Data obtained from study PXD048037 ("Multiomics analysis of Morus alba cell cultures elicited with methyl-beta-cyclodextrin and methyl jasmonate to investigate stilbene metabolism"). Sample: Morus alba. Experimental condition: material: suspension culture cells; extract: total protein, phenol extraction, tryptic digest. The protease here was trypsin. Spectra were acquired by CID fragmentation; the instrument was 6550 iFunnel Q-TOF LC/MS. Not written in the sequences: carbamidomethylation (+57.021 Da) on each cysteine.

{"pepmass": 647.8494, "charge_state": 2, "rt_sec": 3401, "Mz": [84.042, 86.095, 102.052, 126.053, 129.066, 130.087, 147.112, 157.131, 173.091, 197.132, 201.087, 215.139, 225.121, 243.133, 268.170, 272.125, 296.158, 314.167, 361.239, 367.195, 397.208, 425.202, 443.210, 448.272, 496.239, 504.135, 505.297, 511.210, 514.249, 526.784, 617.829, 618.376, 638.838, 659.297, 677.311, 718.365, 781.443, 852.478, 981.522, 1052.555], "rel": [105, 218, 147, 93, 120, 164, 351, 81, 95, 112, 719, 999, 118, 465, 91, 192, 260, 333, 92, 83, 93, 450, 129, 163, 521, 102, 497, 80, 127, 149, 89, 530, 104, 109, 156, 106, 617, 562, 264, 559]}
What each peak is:
  147.112 y(1)
  361.239 y(3)
  448.272 y(4)
  505.297 y(5)
  618.376 y(6)
  781.443 y(7)
  852.478 y(8)
  981.522 y(9)
  1052.555 y(10)
  526.784 y(10)++
  243.133 b(2)
  314.167 b(3)
  443.210 b(4)
  514.249 b(5)
  677.311 b(6)
  130.087 y(1)-NH3
  225.121 b(2)-H2O
  296.158 b(3)-H2O
  425.202 b(4)-H2O
  496.239 b(5)-H2O
  659.297 b(6)-H2O
  215.139 a(2)
  638.838 precursor-H2O++
  173.091 internal-AE-CO
  201.087 internal-AE
  272.125 internal-AEA
  86.095 immonium L/I
Candidate: EIAEAYLGSTIK
Posterior probability: 0.99
Molecular formula: C58H95N13O20
Calculated mass: 1293.6816 Da
Mass error: +2.0 ppm
Share of listed intensity explained: 87%
Bonds covered: 9 of 11
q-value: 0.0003
Observed mass: 1293.684 Da
Order taken from the database: E1-I2, T10-I11